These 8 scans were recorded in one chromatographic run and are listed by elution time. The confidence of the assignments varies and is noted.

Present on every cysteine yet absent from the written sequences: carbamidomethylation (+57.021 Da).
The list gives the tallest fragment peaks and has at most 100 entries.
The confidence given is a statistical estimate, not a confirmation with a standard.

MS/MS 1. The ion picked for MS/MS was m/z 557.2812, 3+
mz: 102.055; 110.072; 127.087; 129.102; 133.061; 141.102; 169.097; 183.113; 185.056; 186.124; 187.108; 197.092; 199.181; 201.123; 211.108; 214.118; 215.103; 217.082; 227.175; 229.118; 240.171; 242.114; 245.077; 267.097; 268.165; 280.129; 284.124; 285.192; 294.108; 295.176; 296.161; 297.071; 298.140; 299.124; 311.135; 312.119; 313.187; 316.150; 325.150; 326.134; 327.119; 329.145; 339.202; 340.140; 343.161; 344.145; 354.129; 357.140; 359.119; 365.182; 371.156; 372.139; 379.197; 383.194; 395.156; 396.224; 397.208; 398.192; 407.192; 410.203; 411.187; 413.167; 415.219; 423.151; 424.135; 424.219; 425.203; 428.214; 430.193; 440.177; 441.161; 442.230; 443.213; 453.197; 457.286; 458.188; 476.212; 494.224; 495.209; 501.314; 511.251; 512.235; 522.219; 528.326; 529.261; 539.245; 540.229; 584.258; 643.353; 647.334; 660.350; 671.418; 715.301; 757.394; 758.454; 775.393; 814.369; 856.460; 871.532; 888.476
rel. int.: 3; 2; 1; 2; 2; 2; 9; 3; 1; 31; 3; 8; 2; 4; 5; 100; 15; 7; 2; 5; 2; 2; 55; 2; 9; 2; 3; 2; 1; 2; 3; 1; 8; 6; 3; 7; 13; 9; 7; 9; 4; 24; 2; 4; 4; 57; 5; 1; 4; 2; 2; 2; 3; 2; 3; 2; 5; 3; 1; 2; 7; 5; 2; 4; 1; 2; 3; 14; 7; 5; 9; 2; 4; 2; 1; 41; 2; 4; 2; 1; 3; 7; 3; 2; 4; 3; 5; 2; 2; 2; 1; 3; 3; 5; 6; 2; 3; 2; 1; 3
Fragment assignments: 457.29 [y(4)]; 528.33 [y(5) +A]; 643.35 [y(6) +D]; 757.39 [y(7) +N]; 379.20 [y(7)^2]; 856.46 [y(8) +V]; 340.14 [b(2) +HW[+15.9949]]; 584.26 [b(4) +PF]; 715.30 [b(5) +M]; 814.37 [b(6) +V]; 129.10 [y(1)-18]; 110.07 [H immonium]
Assignment: HW[+15.9949]PFMVVNDAGRPK
Estimated probability: 0.35

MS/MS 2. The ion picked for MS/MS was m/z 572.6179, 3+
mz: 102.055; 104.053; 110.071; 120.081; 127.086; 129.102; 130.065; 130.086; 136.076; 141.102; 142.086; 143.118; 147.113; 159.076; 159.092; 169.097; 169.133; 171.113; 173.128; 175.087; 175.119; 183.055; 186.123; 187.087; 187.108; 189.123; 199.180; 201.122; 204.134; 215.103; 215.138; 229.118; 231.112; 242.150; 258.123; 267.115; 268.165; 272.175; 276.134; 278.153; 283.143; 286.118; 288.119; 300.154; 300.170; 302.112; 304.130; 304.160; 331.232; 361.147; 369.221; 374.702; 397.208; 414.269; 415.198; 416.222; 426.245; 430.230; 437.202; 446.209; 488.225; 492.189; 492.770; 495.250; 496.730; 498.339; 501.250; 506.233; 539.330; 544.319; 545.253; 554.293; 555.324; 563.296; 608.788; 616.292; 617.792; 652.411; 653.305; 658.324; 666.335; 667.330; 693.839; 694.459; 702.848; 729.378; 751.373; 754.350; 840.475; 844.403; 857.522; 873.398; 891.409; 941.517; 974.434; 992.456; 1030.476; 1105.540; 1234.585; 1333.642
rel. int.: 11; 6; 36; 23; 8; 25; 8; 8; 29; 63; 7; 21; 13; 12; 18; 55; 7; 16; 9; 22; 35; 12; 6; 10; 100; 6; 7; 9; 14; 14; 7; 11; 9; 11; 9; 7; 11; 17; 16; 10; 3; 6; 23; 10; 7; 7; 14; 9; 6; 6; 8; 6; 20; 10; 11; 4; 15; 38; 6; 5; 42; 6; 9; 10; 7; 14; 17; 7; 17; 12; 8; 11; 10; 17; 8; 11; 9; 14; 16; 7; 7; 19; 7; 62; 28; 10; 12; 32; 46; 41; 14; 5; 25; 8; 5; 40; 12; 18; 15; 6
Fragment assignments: 175.12 [y(1) +R]; 304.16 [y(2) +E]; 506.23 [y(3) +W[+15.9949]]; 653.31 [y(4) +F]; 754.35 [y(5) +T]; 891.41 [y(6) +H]; 446.21 [y(6)^2]; 992.46 [y(7) +T]; 496.73 [y(7)^2]; 1105.54 [y(8) +I]; 1234.59 [y(9) +E]; 617.79 [y(9)^2]; 1333.64 [y(10) +V]; 667.33 [y(10)^2]; 702.85 [y(11)^2 +A]; 751.37 [y(12)^2 +P]; 501.25 [y(12)^3]; 215.10 [b(2) +DV]; 488.23 [y(3)-18]; 873.40 [y(6)-18]; 437.20 [y(6)-18^2]; 974.43 [y(7)-18]; 608.79 [y(9)-18^2]; 658.32 [y(10)-18^2]; 693.84 [y(11)-18^2]; 187.11 [a(2)]; 268.17 [int(VPA)]; 300.15 [int(AVE)]; 397.21 [int(PAVE)]; 102.06 [E immonium]; 110.07 [H immonium]; 120.08 [F immonium]; 159.09 [W immonium]
Assignment: DVPAVEITHTFW[+15.9949]ER
Estimated probability: 0.90
Taxon: Homo sapiens

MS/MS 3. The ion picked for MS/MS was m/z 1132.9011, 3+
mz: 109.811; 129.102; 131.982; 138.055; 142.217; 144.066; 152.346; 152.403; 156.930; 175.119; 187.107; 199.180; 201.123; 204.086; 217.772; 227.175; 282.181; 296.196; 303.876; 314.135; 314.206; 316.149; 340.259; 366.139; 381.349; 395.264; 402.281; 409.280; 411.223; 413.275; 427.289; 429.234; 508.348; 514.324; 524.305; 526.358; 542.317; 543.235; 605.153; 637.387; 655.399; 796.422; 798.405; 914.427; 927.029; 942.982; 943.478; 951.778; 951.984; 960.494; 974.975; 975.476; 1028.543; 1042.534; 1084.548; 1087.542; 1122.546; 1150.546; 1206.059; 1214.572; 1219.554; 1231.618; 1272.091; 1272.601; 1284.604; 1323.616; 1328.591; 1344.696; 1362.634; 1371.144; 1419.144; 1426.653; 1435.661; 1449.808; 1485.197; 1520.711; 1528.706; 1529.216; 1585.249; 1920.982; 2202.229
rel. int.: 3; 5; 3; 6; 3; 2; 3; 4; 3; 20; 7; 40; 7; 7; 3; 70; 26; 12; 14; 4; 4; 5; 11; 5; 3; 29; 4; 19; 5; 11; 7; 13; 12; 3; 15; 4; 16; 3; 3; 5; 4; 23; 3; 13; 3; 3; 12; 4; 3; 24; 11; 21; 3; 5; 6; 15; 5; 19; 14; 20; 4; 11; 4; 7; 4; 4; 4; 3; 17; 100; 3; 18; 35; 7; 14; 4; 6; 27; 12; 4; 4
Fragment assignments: 175.12 [y(1) +R]; 402.28 [y(3) +VK]; 796.42 [y(6) +PCH]; 1084.55 [y(8) +CK]; 1231.62 [y(9) +F]; 1344.70 [y(10) +L]; 798.41 [y(12)^2 +NH]; 960.49 [y(15)^2 +PLN]; 1150.55 [y(18)^2 +GCY]; 1214.57 [y(19)^2 +Q]; 1272.09 [y(20)^2 +D]; 1371.14 [y(22)^2 +PT]; 1435.66 [y(23)^2 +E]; 1485.20 [y(24)^2 +V]; 1528.71 [y(25)^2 +S]; 1585.25 [y(26)^2 +L]; 227.18 [b(2) +IL]; 340.26 [b(3) +L]; 427.29 [b(4) +S]; 526.36 [b(5) +V]; 655.40 [b(6) +E]; 951.98 [y(15)-17^2]; 1206.06 [y(19)-17^2]; 1362.63 [y(22)-17^2]; 1426.65 [y(23)-18^2]; 409.28 [b(4)-18]; 508.35 [b(5)-18]; 637.39 [b(6)-18]; 199.18 [a(2)]; 187.11 [int(SV)]; 201.12 [int(LS)]; 296.20 [int(LLS-18)]; 314.14 [int(PTD)]; 314.21 [int(LLS)]; 316.15 [int(SVE)]; 413.28 [int(LLSV)]; 429.23 [int(LSVE)]; 1272.60 [y(20)^2+i]; 1529.22 [y(25)^2+i]
Assignment: ILLSVEPTDQGCYPLNNHLFCKPCHVKR picked at isotope +1
Estimated probability: 0.99
Taxon: Homo sapiens

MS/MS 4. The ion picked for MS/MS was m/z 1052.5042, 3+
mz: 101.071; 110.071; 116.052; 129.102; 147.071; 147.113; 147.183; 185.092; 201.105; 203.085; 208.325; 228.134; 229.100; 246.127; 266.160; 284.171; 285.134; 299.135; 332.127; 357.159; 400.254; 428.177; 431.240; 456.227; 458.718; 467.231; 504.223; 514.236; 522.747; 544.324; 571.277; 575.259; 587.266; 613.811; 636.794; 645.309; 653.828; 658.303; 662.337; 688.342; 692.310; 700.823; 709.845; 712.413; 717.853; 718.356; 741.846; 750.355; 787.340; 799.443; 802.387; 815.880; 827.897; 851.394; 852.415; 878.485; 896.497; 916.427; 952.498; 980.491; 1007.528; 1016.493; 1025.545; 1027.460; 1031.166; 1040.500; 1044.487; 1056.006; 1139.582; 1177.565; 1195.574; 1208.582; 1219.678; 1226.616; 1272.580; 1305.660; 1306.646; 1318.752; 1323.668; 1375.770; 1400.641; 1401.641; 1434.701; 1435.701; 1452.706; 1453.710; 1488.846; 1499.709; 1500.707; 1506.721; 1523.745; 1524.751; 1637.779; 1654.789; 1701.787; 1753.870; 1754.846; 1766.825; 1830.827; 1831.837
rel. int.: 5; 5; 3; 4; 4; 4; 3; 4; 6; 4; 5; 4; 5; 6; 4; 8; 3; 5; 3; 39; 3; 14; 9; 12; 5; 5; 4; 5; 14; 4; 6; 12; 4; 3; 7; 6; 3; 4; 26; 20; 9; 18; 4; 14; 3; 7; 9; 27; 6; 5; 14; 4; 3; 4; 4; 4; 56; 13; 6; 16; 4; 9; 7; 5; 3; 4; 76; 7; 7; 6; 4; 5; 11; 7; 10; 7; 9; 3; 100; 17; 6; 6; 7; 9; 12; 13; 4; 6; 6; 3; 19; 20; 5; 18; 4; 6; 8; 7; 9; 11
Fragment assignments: 147.11 [y(1) +K]; 284.17 [y(2) +H]; 431.24 [y(3) +F]; 544.32 [y(4) +L]; 712.41 [y(6) +PA]; 799.44 [y(7) +S]; 896.50 [y(8) +P]; 1025.55 [y(9) +E]; 1139.58 [y(10) +N]; 1226.62 [y(11) +S]; 613.81 [y(11)^2]; 1323.67 [y(12) +P]; 662.34 [y(12)^2]; 1452.71 [y(13) +E]; 1523.75 [y(14) +A]; 1654.79 [y(15) +M]; 827.90 [y(15)^2]; 1753.87 [y(16) +V]; 504.22 [b(4)]; 575.26 [b(5) +A]; 688.34 [b(6) +L]; 802.39 [b(7) +N]; 916.43 [b(8) +N]; 458.72 [b(8)^2]; 1044.49 [b(9) +Q]; 522.75 [b(9)^2]; 571.28 [b(10)^2 +P]; 1272.58 [b(11) +M]; 636.79 [b(11)^2]; 1400.64 [b(12) +Q]; 700.82 [b(12)^2]; 1499.71 [b(13) +V]; 750.36 [b(13)^2]; 815.88 [b(14)^2 +M]; 1701.79 [b(15) +A]; 851.39 [b(15)^2]; 1830.83 [b(16) +E]; 129.10 [y(1)-18]; 266.16 [y(2)-18]; 878.49 [y(8)-18]; 1007.53 [y(9)-18]; 1305.66 [y(12)-18]; 1306.65 [y(12)-17]; 653.83 [y(12)-17^2]; 1434.70 [y(13)-18]; 717.85 [y(13)-18^2]; 1506.72 [y(14)-17]; 980.49 [b(9)-64]; 1027.46 [b(9)-17]; 514.24 [b(9)-17^2]; 1208.58 [b(11)-64]; 692.31 [b(12)-17^2]; 1435.70 [b(13)-64]; 741.85 [b(13)-17^2]; 1637.78 [b(15)-64]; 1766.83 [b(16)-64]; 1016.49 [a(9)]; 185.09 [int(PS)]; 201.11 [int(PM-28)]; 203.09 [int(MA)]; 228.13 [int(LN)]; 229.10 [int(PM)]; 285.13 [int(FH)]; 299.14 [int(PSN)]; 332.13 [int(MAE)]; 357.16 [int(QPM)]; 428.18 [int(EPSN)]; 456.23 [int(PMQV)]; 587.27 [int(PMQVM)]; 658.30 [int(PMQVMA)]; 101.07 [Q immonium]; 110.07 [H immonium]; 718.36 [y(13)-18^2+i]; 1401.64 [b(12)+i]; 1453.71 [y(13)+i]; 1500.71 [b(13)+i]; 1524.75 [y(14)+i]; 1831.84 [b(16)+i]
Assignment: M[+15.9949]REAALNNQPMQVMAEPSNEPSPALFHK picked at isotope +2
Estimated probability: 0.99
Taxon: Homo sapiens

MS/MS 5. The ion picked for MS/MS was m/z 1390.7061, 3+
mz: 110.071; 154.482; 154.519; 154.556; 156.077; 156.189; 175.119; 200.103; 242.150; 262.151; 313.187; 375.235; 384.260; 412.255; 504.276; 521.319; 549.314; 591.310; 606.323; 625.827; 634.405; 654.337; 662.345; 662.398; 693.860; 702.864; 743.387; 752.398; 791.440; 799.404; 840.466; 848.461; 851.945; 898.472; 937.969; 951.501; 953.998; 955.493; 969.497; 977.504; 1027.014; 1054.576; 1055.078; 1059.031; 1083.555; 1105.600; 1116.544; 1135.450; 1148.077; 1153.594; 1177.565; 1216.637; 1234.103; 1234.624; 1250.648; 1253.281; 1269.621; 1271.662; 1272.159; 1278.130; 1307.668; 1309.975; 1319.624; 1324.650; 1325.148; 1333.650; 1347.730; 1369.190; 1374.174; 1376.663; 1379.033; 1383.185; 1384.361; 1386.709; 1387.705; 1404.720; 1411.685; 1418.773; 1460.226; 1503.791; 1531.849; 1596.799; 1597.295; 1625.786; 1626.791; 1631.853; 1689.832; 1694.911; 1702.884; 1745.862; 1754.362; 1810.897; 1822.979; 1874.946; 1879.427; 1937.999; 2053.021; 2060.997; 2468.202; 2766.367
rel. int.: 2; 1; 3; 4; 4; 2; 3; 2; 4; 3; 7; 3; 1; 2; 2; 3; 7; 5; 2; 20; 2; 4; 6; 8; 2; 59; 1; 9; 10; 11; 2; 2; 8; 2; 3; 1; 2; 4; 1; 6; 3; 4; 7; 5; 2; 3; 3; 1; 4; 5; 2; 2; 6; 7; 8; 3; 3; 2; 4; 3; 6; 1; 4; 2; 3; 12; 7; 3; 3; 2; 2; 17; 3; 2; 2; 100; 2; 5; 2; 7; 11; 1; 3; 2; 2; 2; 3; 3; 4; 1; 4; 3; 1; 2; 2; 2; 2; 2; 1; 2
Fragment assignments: 175.12 [y(1) +R]; 262.15 [y(2) +S]; 375.24 [y(3) +I]; 504.28 [y(4) +E]; 591.31 [y(5) +S]; 662.35 [y(6) +A]; 799.40 [y(7) +H]; 898.47 [y(8) +V]; 955.49 [y(9) +G]; 1153.59 [y(11) +PT]; 1250.65 [y(12) +P]; 625.83 [y(12)^2]; 1307.67 [y(13) +G]; 654.34 [y(13)^2]; 1404.72 [y(14) +P]; 702.86 [y(14)^2]; 1503.79 [y(15) +V]; 752.40 [y(15)^2]; 1631.85 [y(16) +Q]; 1702.88 [y(17) +A]; 851.95 [y(17)^2]; 1874.95 [y(19) +GD]; 937.97 [y(19)^2]; 1059.03 [y(21)^2 +LE]; 1116.54 [y(22)^2 +D]; 1319.62 [y(25)^2 +YQD]; 1411.69 [y(27)^2 +AI]; 1596.80 [y(30)^2 +KEI]; 1689.83 [y(32)^2 +GE]; 1810.90 [y(34)^2 +LE]; 1879.43 [y(35)^2 +H]; 1309.98 [y(37)^3 +AV]; 242.15 [b(2) +LQ]; 313.19 [b(3) +A]; 412.26 [b(4) +V]; 549.31 [b(5) +H]; 662.40 [b(6) +L]; 791.44 [b(7) +E]; 848.46 [b(8) +G]; 977.50 [b(9) +E]; 1105.60 [b(10) +K]; 1347.73 [b(12) +EI]; 1418.77 [b(13) +A]; 1531.85 [b(14) +I]; 1694.91 [b(15) +Y]; 1822.98 [b(16) +Q]; 1938.00 [b(17) +D]; 969.50 [b(17)^2]; 2053.02 [b(18) +D]; 1027.01 [b(18)^2]; 1083.56 [b(19)^2 +L]; 1148.08 [b(20)^2 +E]; 1234.10 [b(22)^2 +GD]; 1269.62 [b(23)^2 +A]; 1333.65 [b(24)^2 +Q]; 1383.19 [b(25)^2 +V]; 1460.23 [b(27)^2 +PG]; 1754.36 [b(33)^2]; 1386.71 [y(14)-18]; 1387.71 [y(14)-17]; 693.86 [y(14)-18^2]; 743.39 [y(15)-18^2]; 1216.64 [b(11)-18]; 1324.65 [b(24)-18^2]; 1325.15 [b(24)-17^2]; 1374.17 [b(25)-18^2]; 1745.86 [b(33)-17^2]; 384.26 [a(4)]; 521.32 [a(5)]; 634.41 [a(6)]; 1384.36 [p-18^3]; 200.10 [int(QA)]; 110.07 [H immonium]; 1597.30 [y(30)^2+i]
Assignment: LQAVHLEGEKEIAIYQDDLEGDAQVPGPPTGVHASEISR picked at isotope +1
Estimated probability: 0.99
Taxon: Homo sapiens

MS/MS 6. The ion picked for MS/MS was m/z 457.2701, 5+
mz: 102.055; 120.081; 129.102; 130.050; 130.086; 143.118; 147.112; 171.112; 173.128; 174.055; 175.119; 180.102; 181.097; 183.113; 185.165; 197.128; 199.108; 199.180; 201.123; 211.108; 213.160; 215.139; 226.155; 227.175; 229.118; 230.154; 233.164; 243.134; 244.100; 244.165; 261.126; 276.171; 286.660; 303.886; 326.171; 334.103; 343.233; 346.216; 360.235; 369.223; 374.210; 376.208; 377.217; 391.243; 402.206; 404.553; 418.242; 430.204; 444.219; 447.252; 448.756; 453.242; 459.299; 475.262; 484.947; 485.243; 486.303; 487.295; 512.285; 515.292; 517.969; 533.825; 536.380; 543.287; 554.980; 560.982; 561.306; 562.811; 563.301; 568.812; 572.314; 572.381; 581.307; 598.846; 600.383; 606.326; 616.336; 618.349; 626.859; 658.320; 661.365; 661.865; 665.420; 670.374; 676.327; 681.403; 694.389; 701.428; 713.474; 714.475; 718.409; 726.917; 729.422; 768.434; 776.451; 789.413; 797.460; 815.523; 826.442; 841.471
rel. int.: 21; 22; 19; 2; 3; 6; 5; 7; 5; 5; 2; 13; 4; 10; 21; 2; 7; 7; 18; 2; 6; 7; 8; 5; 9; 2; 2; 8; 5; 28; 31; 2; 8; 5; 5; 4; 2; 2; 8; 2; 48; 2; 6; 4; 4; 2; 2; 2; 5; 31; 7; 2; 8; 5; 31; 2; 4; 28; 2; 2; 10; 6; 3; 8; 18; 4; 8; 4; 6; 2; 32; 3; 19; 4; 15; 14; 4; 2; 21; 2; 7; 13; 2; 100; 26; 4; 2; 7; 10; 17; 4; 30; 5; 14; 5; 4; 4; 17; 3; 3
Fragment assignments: 147.11 [y(1) +K]; 360.24 [y(3) +RG]; 475.26 [y(4) +D]; 572.31 [y(5) +P]; 286.66 [y(5)^2]; 797.46 [y(7) +PK]; 533.83 [y(9)^2 +RL]; 626.86 [y(11)^2 +GE]; 418.24 [y(11)^3]; 670.37 [y(12)^2 +S]; 447.25 [y(12)^3]; 726.92 [y(13)^2 +I]; 484.95 [y(13)^3]; 776.45 [y(14)^2 +V]; 517.97 [y(14)^3]; 560.98 [y(15)^3 +E]; 261.13 [b(2) +LM[+15.9949]]; 374.21 [b(3) +L]; 487.30 [b(4) +L]; 600.38 [b(5) +L]; 729.42 [b(6) +E]; 129.10 [y(1)-18]; 130.09 [y(1)-17]; 618.35 [y(11)-17^2]; 661.37 [y(12)-18^2]; 661.87 [y(12)-17^2]; 718.41 [y(13)-17^2]; 197.13 [b(2)-64]; 536.38 [b(5)-64]; 665.42 [b(6)-64]; 346.22 [a(3)]; 459.30 [a(4)]; 572.38 [a(5)]; 701.43 [a(6)]; 173.13 [int(IS-28)]; 183.11 [int(IS-18)]; 185.17 [int(VI-28)]; 199.18 [int(LL-28)]; 201.12 [int(IS)]; 211.11 [int(EV-18)]; 213.16 [int(VI)]; 215.14 [int(LE-28)]; 226.16 [int(PK)]; 227.18 [int(LL)]; 229.12 [int(EV)]; 243.13 [int(LE)]; 430.20 [int(SGER)]; 102.06 [E immonium]
Assignment: LM[+15.9949]LLLEVISGERLPKPDRGK picked at isotope +2
Estimated probability: 0.99
Taxon: Homo sapiens

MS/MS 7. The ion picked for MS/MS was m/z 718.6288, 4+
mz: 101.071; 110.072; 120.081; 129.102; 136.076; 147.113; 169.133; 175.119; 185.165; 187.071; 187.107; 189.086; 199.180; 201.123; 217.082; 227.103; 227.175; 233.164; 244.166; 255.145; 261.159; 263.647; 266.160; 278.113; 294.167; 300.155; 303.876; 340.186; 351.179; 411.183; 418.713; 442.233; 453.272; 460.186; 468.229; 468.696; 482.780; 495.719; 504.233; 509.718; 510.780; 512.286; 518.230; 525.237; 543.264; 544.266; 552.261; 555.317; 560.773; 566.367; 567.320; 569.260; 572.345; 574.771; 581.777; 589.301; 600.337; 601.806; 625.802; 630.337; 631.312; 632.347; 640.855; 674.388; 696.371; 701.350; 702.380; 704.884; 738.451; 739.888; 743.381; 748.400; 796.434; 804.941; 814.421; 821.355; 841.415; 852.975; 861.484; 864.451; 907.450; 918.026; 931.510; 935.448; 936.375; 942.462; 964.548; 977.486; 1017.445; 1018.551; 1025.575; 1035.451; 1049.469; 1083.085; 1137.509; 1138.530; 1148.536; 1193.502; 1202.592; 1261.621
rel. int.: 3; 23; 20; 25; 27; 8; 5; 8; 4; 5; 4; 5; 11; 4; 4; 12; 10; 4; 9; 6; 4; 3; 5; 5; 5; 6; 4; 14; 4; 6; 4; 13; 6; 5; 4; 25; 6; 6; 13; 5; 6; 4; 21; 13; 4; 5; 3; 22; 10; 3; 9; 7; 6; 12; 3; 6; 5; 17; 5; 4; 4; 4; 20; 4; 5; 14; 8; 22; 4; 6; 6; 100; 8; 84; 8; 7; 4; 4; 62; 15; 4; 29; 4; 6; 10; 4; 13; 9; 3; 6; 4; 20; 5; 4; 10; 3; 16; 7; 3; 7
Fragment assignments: 175.12 [y(1) +R]; 630.34 [y(6)]; 864.45 [y(8) +PH]; 510.78 [y(9)^2 +R]; 567.32 [y(10)^2 +I]; 640.86 [y(11)^2 +F]; 704.88 [y(12)^2 +Q]; 748.40 [y(13)^2 +S]; 804.94 [y(14)^2 +L]; 861.48 [y(15)^2 +L]; 918.03 [y(16)^2 +L]; 814.42 [y(21)^3]; 266.16 [b(2) +HK]; 543.26 [b(4) +YN]; 821.36 [b(6) +YD]; 411.18 [b(6)^2]; 936.38 [b(7) +D]; 468.70 [b(7)^2]; 1035.45 [b(8) +V]; 518.23 [b(8)^2]; 1148.54 [b(9) +L]; 574.77 [b(9)^2]; 1261.62 [b(10) +L]; 631.31 [b(10)^2]; 255.15 [y(2)-17]; 632.35 [y(11)-17^2]; 696.37 [y(12)-17^2]; 739.89 [y(13)-17^2]; 796.43 [y(14)-17^2]; 852.98 [y(15)-17^2]; 460.19 [b(7)-17^2]; 1017.45 [b(8)-18]; 509.72 [b(8)-17^2]; 199.18 [int(LL-28)]; 201.12 [int(LS)]; 227.18 [int(LL)]; 233.16 [int(FI-28)]; 261.16 [int(FI)]; 278.11 [int(YN)]; 101.07 [Q immonium]; 110.07 [H immonium]; 120.08 [F immonium]; 136.08 [Y immonium]; 544.27 [b(4)+i]
Assignment: HKYNYDDVLLLSQFIRPHGGMLPR picked at isotope +2
Estimated probability: 0.99
Taxon: Homo sapiens

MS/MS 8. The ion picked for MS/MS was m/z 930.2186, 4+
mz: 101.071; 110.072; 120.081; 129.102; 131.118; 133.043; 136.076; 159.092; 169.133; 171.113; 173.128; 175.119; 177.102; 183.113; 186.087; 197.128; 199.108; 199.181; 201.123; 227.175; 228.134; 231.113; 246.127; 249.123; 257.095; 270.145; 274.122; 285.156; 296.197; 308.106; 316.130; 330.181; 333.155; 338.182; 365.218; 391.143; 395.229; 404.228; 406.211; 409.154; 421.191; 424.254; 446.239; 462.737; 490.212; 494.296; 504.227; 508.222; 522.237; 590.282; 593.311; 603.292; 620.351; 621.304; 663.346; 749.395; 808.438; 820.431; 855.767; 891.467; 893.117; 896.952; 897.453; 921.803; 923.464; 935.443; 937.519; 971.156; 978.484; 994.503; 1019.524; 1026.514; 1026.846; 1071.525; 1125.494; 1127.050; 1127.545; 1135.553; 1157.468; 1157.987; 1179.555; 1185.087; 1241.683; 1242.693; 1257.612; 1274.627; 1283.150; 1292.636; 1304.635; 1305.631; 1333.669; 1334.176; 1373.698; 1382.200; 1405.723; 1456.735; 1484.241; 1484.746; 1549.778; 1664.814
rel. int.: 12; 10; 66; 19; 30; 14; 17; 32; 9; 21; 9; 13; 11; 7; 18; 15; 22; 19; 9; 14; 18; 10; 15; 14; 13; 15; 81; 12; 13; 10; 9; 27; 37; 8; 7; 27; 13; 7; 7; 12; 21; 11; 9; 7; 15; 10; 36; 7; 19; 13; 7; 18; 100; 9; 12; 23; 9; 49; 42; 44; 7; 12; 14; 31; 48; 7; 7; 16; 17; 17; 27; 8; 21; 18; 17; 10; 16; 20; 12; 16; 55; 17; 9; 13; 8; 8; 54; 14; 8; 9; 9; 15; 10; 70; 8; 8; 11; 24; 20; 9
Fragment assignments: 175.12 [y(1) +R]; 338.18 [y(2) +Y]; 620.35 [y(5) +PGK]; 749.40 [y(6) +E]; 820.43 [y(7) +A]; 891.47 [y(8) +A]; 446.24 [y(8)^2]; 1019.52 [y(9) +Q]; 1179.56 [y(10) +C]; 590.28 [y(10)^2]; 1292.64 [y(11) +I]; 1405.72 [y(12) +L]; 1549.78 [y(14) +GS]; 1664.81 [y(15) +D]; 896.95 [y(16)^2 +K]; 978.48 [y(17)^2 +Y]; 1071.53 [y(18)^2 +W]; 1135.55 [y(19)^2 +Q]; 1185.09 [y(20)^2 +V]; 1283.15 [y(22)^2 +PV]; 855.77 [y(22)^3]; 1333.67 [y(23)^2 +T]; 1382.20 [y(24)^2 +P]; 921.80 [y(24)^3]; 274.12 [b(2) +LC]; 421.19 [b(3) +F]; 522.24 [b(4) +T]; 621.30 [b(5) +V]; 1026.51 [b(17)^2]; 1484.24 [b(26)^2]; 1274.63 [y(11)-18]; 1127.05 [y(19)-17^2]; 504.23 [b(4)-18]; 603.29 [b(5)-18]; 935.44 [b(8)-18]; 246.13 [a(2)]; 593.31 [a(5)]; 169.13 [int(PV-28)]; 171.11 [int(PT-28)]; 173.13 [int(TV-28)]; 183.11 [int(TV-18)]; 186.09 [int(QG)]; 197.13 [int(PV)]; 199.11 [int(PT)]; 199.18 [int(LI-28)]; 201.12 [int(TV)]; 227.18 [int(LI)]; 228.13 [int(VQ)]; 231.11 [int(FT-18)]; 249.12 [int(FT)]; 285.16 [int(VQG)]; 296.20 [int(PVV)]; 308.11 [int(CF)]; 333.16 [int(QGF)]; 391.14 [int(CFT-18)]; 395.23 [int(PTPV)]; 409.15 [int(CFT)]; 424.25 [int(PVVQ)]; 494.30 [int(PTPVV)]; 508.22 [int(CFTV)]; 101.07 [Q immonium]; 120.08 [F immonium]; 133.04 [C(cam) immonium]; 136.08 [Y immonium]; 159.09 [W immonium]; 897.45 [y(16)^2+i]; 1127.55 [y(19)-17^2+i]; 1334.18 [y(23)^2+i]; 1484.75 [b(26)^2+i]
Assignment: LCFTVQGFPTPVVQWYKDGSLICQAAEPGKYR picked at isotope +2
Estimated probability: 0.99
Taxon: Homo sapiens

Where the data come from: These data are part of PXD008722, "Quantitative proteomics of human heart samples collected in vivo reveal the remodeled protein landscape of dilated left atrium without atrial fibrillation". organism=Homo sapiens. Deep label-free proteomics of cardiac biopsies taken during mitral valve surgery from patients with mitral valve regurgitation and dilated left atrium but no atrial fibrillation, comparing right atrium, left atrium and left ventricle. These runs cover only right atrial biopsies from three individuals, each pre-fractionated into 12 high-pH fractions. The digesting enzyme was trypsin. Fragmentation by HCD; spectra measured on Q Exactive.